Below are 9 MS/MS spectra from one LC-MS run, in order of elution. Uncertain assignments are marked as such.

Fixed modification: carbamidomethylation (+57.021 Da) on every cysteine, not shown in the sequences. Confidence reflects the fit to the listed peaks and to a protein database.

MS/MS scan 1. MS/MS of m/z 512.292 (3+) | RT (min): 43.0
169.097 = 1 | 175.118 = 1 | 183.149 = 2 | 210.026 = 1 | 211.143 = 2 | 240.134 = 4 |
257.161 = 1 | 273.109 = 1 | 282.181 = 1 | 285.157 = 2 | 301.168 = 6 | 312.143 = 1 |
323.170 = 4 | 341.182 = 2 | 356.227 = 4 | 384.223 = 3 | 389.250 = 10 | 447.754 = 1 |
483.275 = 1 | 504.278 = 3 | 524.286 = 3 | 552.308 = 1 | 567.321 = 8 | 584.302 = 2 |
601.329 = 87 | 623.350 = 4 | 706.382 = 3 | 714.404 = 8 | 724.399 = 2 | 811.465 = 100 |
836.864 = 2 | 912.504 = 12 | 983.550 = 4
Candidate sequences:
- AGVGVPAATPLPDTLR, probability 0.99
Protein: Extracellular nuclease (CMN_00751, A0AAI9EJP9)
Location: 153-168
Marked peaks:
175.12,y1+
389.25,y3+
504.28,y4+
601.33,y5+
301.17,y5++
811.47,y7+
912.50,y8+
983.55,y9+
285.16,b4+
384.22,b5+
552.31,b7+
623.35,b8+
724.40,b9+
584.30,y5-NH3+
447.75,y8-H2O++
483.28,y9-H2O++
567.32,y11-H2O++
706.38,b9-H2O+
257.16,a4+
356.23,a5+
169.10,int(PA)
183.15,int(PL-CO)
211.14,int(PL)
240.13,int(PAA)
341.18,int(PAAT)

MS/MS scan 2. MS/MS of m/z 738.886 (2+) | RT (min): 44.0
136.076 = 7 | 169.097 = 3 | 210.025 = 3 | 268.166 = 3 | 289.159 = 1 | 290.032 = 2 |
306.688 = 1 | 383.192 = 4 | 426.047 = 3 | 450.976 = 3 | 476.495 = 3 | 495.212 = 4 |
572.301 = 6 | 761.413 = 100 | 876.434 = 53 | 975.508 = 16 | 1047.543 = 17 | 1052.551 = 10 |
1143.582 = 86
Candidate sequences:
- GLYPAVDPLTSTSR, probability 0.90
Protein: ATP synthase subunit beta (atpD, A0AAI8ZHM1)
Location: 351-364
Marked peaks:
761.41,y7+
876.43,y8+
975.51,y9+
1143.58,y11+
572.30,y11++
169.10,int(PA)
268.17,int(PAV)
383.19,int(PAVD)
136.08,Imm-Y

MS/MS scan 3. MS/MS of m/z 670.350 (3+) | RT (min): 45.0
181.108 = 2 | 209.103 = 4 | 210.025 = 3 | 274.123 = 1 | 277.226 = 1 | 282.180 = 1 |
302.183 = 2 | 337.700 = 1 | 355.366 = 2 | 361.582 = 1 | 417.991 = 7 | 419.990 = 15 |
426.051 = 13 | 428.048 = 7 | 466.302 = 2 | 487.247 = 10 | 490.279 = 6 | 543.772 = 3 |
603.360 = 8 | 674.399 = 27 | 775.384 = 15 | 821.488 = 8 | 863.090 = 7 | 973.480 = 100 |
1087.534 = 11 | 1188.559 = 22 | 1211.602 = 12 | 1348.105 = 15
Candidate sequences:
- HAPAILAFTNPTVNSYHR, probability 0.90
Protein: Glutamine synthetase (glnA1, A0AAI9EKD2)
Location: 308-325
Marked peaks:
775.38,y6+
973.48,y8+
487.25,y8++
1087.53,y9+
1188.56,y10+
209.10,b2+
490.28,b5+
603.36,b6+
302.18,b6++
674.40,b7+
337.70,b7++
181.11,a2+
282.18,int(PAI)
466.30,int(PAILA)

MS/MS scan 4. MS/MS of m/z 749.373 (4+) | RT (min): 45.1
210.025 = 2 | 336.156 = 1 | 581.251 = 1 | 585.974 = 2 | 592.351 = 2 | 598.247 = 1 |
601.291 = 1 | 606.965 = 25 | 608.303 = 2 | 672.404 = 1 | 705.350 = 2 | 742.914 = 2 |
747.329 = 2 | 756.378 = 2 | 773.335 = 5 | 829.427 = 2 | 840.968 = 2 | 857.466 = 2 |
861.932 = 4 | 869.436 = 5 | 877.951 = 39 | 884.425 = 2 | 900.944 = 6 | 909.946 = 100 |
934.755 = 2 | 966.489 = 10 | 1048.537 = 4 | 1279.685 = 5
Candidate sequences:
- LSNGQEVTAYIPGEGHNLQEHSM[Oxidation]VLVR, probability 0.60
Marked peaks:
857.47,y7+
909.95,y16++
606.97,y16+++
966.49,y17++
756.38,y20+++
884.43,b17++
877.95,y16-CH4SO++
900.94,y16-H2O++
336.16,int(TAY)

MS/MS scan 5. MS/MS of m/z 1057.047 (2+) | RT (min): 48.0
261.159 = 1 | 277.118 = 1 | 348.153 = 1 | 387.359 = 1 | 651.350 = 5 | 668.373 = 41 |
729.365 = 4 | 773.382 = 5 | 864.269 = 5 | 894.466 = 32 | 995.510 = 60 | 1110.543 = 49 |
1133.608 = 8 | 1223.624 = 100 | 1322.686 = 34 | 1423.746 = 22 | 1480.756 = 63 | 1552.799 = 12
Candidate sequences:
- LFEATAGTVIDTPEPPAIDR, probability 0.90
Protein: Glutamate ABC transporter,substrate-binding protein (gluB, A0AAI9EJK9)
Location: 287-306
Marked peaks:
668.37,y6+
894.47,y8+
995.51,y9+
1110.54,y10+
1223.62,y11+
1322.69,y12+
1423.75,y13+
1480.76,y14+
261.16,b2+
651.35,y6-NH3+
773.38,b8-H2O+
277.12,int(FE)
348.15,int(FEA)

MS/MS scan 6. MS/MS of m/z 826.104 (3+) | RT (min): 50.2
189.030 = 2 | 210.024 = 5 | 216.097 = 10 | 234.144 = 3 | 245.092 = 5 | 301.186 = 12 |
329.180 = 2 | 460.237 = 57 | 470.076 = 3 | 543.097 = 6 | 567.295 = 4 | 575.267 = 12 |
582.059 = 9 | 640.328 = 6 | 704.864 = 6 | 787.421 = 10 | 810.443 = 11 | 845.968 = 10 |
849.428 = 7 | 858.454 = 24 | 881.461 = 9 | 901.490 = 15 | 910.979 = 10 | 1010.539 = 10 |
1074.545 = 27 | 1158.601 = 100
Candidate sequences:
- TGGIETVEAPIHISNVALVDPESK, probability 0.90
Protein: Large ribosomal subunit protein uL24 (rplX, A0AAI9ELD7)
Location: 63-86
Marked peaks:
234.14,y2+
460.24,y4+
575.27,y5+
787.42,y7+
858.45,y8+
1158.60,y11+
704.86,y13++
1074.55,y20++
216.10,b3+
329.18,b4+
640.33,b7-H2O+
301.19,a4+

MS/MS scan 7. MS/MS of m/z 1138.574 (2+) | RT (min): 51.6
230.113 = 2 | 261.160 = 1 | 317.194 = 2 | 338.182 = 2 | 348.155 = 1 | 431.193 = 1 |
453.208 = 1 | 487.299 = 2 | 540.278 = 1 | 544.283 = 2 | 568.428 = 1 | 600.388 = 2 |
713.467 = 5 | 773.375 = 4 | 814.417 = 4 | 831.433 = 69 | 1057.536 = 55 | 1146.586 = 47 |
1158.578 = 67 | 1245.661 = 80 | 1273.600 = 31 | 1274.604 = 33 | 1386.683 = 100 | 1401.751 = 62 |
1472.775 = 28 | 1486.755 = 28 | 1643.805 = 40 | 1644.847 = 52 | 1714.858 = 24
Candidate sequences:
- LFEATAGTVIDTPEPPAIDRY, probability 0.99
Protein: Glutamate ABC transporter,substrate-binding protein (gluB, A0AAI9EJK9)
Location: 287-307
Marked peaks:
338.18,y2+
453.21,y3+
831.43,y7+
1057.54,y9+
1158.58,y10+
1273.60,y11+
1386.68,y12+
1643.81,y15+
1714.86,y16+
261.16,b2+
773.38,b8-H2O+
230.11,int(TAG)
348.16,int(FEA)
1274.60,y11+ M+1

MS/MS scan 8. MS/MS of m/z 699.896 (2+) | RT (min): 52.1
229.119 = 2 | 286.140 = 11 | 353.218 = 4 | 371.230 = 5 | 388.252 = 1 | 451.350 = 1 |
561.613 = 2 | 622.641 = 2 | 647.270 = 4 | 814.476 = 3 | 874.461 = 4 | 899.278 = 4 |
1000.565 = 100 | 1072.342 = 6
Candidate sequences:
- LDGIPTSVLDGALK, probability 0.90
Protein: Polyribonucleotide nucleotidyltransferase (pnpA, A0AAI8ZJ90)
Location: 550-563
Marked peaks:
388.25,y4+
1000.57,y10+
229.12,b2+
286.14,b3+
371.23,y4-NH3+

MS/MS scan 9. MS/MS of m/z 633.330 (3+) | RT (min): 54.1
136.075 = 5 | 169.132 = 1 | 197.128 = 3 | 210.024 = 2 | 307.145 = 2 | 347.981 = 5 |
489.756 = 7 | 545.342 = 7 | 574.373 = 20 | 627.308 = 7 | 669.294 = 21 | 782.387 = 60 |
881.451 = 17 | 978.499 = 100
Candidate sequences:
- LTVNSEIYPVLCGSAFK, probability 0.90
Protein: Elongation factor G (fusA, A0AAI9ELE2)
Location: 255-271
Marked peaks:
669.29,y6+
782.39,y7+
881.45,y8+
978.50,y9+
489.76,y9++
197.13,b2-H2O+
627.31,b6-NH3+
136.08,Imm-Y

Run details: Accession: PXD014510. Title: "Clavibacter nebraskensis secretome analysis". Sample species: Clavibacter nebraskensis NCPPB 2581. The sample: material: bacterial secretome; strain: DOAB232 (weakly aggressive); medium: tomato xylem sap (non-host). Enzymatic digestion was performed using trypsin. The spectra were recorded on Q Exactive.